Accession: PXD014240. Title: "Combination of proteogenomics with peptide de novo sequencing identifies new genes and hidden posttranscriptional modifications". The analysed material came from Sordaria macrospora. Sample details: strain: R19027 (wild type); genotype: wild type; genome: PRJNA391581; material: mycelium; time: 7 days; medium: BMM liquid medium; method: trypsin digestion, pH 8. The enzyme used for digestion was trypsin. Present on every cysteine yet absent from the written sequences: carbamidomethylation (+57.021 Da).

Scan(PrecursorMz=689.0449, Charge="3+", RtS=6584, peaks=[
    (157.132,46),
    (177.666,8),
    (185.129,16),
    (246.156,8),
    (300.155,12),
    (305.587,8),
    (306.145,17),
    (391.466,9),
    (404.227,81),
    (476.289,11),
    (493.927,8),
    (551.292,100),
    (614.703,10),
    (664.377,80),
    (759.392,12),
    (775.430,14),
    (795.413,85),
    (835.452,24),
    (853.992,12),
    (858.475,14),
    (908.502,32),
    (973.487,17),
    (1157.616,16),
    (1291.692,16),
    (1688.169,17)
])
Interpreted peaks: y_2 at 246.16 | y_4 at 404.23 | y_5 at 551.29 | y_6 at 664.38 | y_7 at 795.41 | y_8 at 908.50 | b_2 at 185.13 | b_3 at 300.16 | b_8 at 775.43 | b_12 at 1157.62 | a_2 at 157.13 | FGT internal at 306.15 | PPPAL internal at 476.29
Proposed sequence: AIDPPPALGPEVLMLFGTAR
Conf.: 90%
PTMs: none; Elemental formula: C95H153N23O26S; Theoretical neutral mass: 2064.1078 Da; Mass error: +2.5 ppm; Share of listed intensity explained: 77%; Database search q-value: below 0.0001; Source protein: ATPase synthesis protein 25 (SMACR_01040, A0A8S8ZW25); Protein's organism: Sordaria macrospora; Neutral mass: 2064.113 Da; Order not fixed by the main ion series: A1-I2, P4-L8, G9-V12, G17-T18, A19-R20